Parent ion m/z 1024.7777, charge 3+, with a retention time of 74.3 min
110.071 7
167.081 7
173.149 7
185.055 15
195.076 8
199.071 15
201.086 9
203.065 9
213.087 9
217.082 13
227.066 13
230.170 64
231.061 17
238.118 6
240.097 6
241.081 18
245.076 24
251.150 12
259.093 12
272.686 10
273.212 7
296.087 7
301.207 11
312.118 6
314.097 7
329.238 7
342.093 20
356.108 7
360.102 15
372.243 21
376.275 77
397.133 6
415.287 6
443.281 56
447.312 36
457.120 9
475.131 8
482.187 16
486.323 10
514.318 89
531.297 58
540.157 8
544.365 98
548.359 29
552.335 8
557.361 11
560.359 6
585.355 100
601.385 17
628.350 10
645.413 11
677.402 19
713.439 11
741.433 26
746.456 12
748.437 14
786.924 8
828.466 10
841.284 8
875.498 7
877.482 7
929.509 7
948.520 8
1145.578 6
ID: [TMT6plex]-VSDPISTSES[Phospho]S[Phospho]EEEEEAEAETAK[TMT6plex] (prob. 35%); alternatively [TMT6plex]-VSDPISTS[Phospho]ES[Phospho]SEEEEEAEAETAK[TMT6plex] (prob. 30%); alternatively [TMT6plex]-VSDPISTS[Phospho]ESS[Phospho]EEEEEAEAETAK[TMT6plex] (prob. 25%)
Source protein: Treacle protein (TCOF1, Q13428)
Location: 78-100
Organism: Homo sapiens
Precursor neutral mass: 3071.311 Da
Assigned peaks, assuming the first: 376.275: y1; 447.312: y2; 548.359: y3; 677.402: y4; 748.437: y5; 877.482: y6; 948.520: y7; 329.238: b1; 531.297: b3; 628.350: b4; 741.433: b5; 828.466: b6; 929.509: b7; 1145.578: b9; 713.439: a5; 230.170: cleaved tag

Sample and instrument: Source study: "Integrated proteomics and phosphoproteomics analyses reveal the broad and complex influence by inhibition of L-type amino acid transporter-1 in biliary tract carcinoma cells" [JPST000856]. Sample from Homo sapiens. Proteins were digested with trypsin. Mass spectrometer: Q Exactive.